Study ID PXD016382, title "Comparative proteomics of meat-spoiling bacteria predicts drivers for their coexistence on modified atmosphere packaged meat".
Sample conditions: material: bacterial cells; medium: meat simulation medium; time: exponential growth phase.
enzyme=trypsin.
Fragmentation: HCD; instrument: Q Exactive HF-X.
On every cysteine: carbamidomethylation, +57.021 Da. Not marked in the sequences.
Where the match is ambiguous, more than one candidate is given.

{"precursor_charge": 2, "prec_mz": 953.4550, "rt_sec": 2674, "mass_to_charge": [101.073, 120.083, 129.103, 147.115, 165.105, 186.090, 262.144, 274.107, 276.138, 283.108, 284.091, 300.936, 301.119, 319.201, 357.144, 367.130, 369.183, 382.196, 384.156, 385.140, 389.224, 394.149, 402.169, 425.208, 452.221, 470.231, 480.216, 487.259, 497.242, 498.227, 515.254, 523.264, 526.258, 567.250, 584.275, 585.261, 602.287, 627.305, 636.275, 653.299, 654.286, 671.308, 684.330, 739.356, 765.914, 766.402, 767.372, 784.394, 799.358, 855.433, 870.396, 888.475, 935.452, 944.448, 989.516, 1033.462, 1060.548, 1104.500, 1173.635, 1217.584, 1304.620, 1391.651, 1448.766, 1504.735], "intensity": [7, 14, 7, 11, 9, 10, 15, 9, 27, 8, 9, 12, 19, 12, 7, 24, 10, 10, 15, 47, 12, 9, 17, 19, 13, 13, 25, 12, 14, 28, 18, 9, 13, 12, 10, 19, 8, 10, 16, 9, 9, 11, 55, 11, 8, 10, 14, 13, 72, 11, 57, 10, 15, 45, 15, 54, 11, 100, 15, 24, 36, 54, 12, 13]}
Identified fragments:
1104.500	y10
799.358	y7
870.396	y8
684.330	y6
1391.651	y13
1033.462	y9
385.140	b4-NH3
944.448	p-H2O²⁺
1304.620	y12
498.227	b5-NH3
1217.584	y11
301.119	b3
585.261	b6-NH3
425.208	y3
515.254	b5
402.169	b4
384.156	b4-H2O
262.144	y2
497.242	b5-H2O
784.394	b8-H2O
526.258	y4
1504.735	y14
487.259	a5
147.115	y1
671.308	b7-H2O
855.433	b9-H2O
186.090	b2
584.275	b6-H2O
627.305	y5
274.107	GDT internal
284.091	b3-NH3
283.108	b3-H2O
602.287	b6
101.073	a1
129.103	y1-H2O
Possible identities:
  QGDTLSSIAYAN(+0.98)GTTYDK (confidence 0.99)
Modifications: deamidation on N12
Molecular formula: C81H124N20O33
Calculated monoisotopic mass: 1904.8640 Da
Intensity explained: 70%
Bonds covered: 16 of 17
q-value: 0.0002
Order not fixed by the main ion series: Q1-G2